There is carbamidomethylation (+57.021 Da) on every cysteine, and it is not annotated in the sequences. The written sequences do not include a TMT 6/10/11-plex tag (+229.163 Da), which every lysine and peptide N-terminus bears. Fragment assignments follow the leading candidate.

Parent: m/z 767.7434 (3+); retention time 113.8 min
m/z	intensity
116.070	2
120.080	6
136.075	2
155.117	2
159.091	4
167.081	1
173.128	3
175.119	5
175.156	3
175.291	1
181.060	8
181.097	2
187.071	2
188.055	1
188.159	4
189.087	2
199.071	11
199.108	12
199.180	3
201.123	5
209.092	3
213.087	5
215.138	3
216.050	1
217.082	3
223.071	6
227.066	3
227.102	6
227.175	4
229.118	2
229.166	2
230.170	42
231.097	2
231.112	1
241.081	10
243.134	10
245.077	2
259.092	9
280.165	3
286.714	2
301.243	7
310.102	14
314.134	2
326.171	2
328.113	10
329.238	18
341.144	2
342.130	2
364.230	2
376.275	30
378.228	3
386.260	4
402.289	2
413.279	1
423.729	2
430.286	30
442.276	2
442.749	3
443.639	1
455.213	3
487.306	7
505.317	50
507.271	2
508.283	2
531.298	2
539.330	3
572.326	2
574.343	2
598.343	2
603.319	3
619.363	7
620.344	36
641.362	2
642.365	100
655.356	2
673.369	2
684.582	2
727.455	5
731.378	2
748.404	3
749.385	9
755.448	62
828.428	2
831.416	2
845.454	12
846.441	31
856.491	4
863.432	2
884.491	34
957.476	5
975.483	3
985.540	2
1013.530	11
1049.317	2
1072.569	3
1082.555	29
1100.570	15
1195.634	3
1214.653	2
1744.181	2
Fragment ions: 376.275 [y1 +K]; 505.317 [y2 +E]; 620.344 [y3 +N[Deamidated]]; 749.385 [y4 +E]; 846.441 [y5 +P]; 975.483 [y6 +E]; 329.238 [b1 +V]; 430.286 [b2 +T]; 642.365 [b4 +PD]; 755.448 [b5 +I]; 884.491 [b6 +E]; 1013.530 [b7 +E]; 1100.570 [b8 +S]; 487.306 [y2-H2O]; 603.319 [y3-NH3]; 731.378 [y4-H2O]; 828.428 [y5-H2O]; 957.476 [y6-H2O]; 1082.555 [b8-H2O]; 1195.634 [b9-H2O]; 301.243 [a1]; 402.289 [a2]; 727.455 [a5]; 856.491 [a6]; 985.540 [a7]; 1072.569 [a8]; 173.128 [internal-SL-CO]; 181.097 [internal-TP-H2O]; 189.087 [internal-ES-CO]; 199.071 [internal-ES-H2O]; 199.108 [internal-TP]; 199.180 [internal-LL-CO]; 201.123 [internal-SL]; 209.092 [internal-EP-H2O]; 213.087 [internal-PD]; 215.138 [internal-IE-CO]; 217.082 [internal-ES]; 227.066 [internal-EN[Deamidated]-H2O]; 227.102 [internal-EP]; 227.175 [internal-LL]; 229.118 [internal-DI]; 231.097 [internal-EE-CO]; 241.081 [internal-EE-H2O]; 243.134 [internal-IE]; 245.077 [internal-EN[Deamidated]]; 259.092 [internal-EE]; 314.134 [internal-TPD]; 326.171 [internal-PDI]; 342.130 [internal-PEN[Deamidated]]; 455.213 [internal-PDIE]; 230.170 [cleaved tag]
Peptide matches:
#1 VTPDIEESLLEPEN[Deamidated]EK (almost certain, 99%)
PTMs: deamidation on N14 | Formula: C95[13C]8H167N19[15N]2O37 | Precursor error: +1.9 ppm | Intensity explained: 81% | Backbone bonds with an ion: 13 of 15 | Neutral mass: 2300.208 Da | Order taken from the database: P3-D4

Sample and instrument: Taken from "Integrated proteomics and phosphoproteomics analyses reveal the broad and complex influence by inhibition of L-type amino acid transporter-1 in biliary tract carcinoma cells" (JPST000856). Sample: Homo sapiens. Conditions of this sample: strain: KKU-100; material: biliary tract cancer cells; extract: whole proteome. The protease used was trypsin. Measurements were performed with Q Exactive as the instrument.